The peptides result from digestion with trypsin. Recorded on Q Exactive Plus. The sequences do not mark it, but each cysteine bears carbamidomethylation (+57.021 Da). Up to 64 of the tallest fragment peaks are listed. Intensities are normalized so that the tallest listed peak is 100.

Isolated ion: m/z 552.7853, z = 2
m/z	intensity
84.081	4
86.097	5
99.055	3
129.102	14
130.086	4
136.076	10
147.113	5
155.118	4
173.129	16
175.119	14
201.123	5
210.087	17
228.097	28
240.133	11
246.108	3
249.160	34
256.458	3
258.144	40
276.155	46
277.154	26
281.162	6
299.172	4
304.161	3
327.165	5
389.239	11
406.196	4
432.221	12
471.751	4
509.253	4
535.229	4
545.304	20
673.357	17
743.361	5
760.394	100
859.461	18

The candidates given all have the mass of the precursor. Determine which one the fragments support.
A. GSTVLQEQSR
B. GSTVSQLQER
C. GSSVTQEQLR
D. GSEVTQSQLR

Choose B, GSTVSQLQER. Number of matched b and y ions: 4 for A, 8 for B, 3 for C and 1 for D.

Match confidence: 99%
Fragment ions:
175.119,y1
304.161,y2
432.221,y3
545.304,y4
760.394,y6
859.461,y7
246.108,b3
673.357,b7
743.361,y6-NH3
471.751,y8-H2O^2
228.097,b3-H2O
327.165,b4-H2O
173.129,internal TV-CO
201.123,internal TV
86.097,Imm-L/I